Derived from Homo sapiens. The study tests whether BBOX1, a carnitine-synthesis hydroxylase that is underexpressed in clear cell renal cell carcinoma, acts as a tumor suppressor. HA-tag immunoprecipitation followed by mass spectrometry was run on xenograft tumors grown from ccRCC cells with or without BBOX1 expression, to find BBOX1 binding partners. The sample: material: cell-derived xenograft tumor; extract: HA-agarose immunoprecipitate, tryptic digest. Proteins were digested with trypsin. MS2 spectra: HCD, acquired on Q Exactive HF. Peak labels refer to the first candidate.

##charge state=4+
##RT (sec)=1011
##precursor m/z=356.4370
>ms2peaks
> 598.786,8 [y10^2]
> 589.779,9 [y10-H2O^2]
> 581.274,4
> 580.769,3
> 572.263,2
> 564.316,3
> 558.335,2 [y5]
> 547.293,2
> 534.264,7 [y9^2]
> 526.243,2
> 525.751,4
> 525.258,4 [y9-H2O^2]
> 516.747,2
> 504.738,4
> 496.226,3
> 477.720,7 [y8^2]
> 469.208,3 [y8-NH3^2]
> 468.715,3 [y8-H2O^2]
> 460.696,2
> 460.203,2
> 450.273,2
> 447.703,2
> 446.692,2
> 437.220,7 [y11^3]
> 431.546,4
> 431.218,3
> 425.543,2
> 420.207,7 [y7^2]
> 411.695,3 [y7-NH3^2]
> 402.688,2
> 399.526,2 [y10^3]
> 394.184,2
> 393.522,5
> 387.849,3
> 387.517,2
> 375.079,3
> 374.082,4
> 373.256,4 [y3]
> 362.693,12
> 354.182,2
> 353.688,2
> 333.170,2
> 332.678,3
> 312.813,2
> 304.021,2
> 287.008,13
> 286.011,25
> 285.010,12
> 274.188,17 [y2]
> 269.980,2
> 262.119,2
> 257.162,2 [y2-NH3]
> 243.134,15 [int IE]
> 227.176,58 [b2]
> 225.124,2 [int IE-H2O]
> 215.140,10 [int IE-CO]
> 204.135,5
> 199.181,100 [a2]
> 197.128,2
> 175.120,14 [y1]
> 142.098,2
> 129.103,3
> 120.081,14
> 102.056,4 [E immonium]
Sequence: IIELDDKGQVVR and a calcium ion in place of two protons (+37.947 Da), position not fixed by the fragments
Confidence in the match: probable
From protein: Gamma-butyrobetaine dioxygenase (BBOX1, O75936) | Protein's organism: Homo sapiens | Neutral mass: 1421.719 Da